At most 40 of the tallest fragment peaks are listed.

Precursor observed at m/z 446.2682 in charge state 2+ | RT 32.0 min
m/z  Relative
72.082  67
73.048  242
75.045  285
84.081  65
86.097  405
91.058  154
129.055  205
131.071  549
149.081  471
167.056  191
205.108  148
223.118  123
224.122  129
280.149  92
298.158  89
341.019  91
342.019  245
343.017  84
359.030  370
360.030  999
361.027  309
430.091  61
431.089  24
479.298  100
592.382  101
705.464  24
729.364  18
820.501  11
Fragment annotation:
86.097  immonium L/I
592.382  y5
479.298  y4
84.081  immonium K-NH3
705.464  y6
820.501  y7
Peptide call: ADIIGFKK
Posterior probability: 0.90
Theoretical neutral mass: 890.5226 Da
Matched intensity: 12%
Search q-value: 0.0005
From protein: 40S ribosomal protein S29, putative (PF3D7_0705700, C0H4K8)
Neutral mass: 890.522 Da
Order not shown by the fragments: G5-K8

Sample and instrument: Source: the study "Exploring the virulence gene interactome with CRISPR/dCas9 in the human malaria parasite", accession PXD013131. Organism: Plasmodium falciparum 3D7. Proteolytic enzyme: trypsin. Spectra were acquired by HCD fragmentation; the instrument was Q Exactive HF-X.